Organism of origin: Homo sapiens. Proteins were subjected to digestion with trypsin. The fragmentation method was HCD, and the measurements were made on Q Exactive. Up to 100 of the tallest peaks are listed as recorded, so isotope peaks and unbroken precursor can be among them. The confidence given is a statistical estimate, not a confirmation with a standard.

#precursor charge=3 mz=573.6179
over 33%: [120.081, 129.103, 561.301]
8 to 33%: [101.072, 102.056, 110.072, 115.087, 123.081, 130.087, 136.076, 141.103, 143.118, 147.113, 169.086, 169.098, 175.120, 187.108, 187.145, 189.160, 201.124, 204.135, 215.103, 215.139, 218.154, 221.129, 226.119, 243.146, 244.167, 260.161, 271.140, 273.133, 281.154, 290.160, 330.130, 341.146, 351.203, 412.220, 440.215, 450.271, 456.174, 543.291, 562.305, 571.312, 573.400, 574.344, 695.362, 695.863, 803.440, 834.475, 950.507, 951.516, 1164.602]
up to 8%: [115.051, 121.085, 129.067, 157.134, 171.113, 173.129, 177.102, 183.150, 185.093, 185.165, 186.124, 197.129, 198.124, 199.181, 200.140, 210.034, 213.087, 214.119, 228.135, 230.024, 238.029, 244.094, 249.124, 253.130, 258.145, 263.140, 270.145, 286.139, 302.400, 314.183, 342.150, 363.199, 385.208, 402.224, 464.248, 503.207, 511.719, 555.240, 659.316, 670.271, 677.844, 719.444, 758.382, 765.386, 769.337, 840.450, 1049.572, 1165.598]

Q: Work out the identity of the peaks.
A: y1 +R 175.120 | y3 +TS 363.199 | y4 +T 464.248 | y5 +P 561.301 | y5^2+ 281.154 | y6 +K(+114.04) 803.440 | y6^2+ 402.224 | y7 +F 950.507 | y8 +V 1049.572 | y9 +D 1164.602 | y11^2+ +PQ 695.362 | b2 +VD 215.103 | b3 +D 330.130 | b5 +PQ 555.240 | b6 +D 670.271 | b7 +V 769.337 | y5-H2O 543.291 | a2 187.108 | int DPQ 341.146 | int PQDV 440.215 | int DDPQ 456.174 | Q immonium 101.072 | F immonium 120.081 | F immonium 13C 121.085 | int DPQ 13C 342.150 | y5 13C 562.305 | y11^2+ 13C 695.863 | y7 13C 951.516 | y9 13C 1165.598

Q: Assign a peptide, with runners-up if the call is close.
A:
1. VDDPQDVFK(+114.04)PTTSR (prob. 99%)

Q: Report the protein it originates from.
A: SUN domain-containing protein 1 (SUN1, O94901), residues 332 to 345.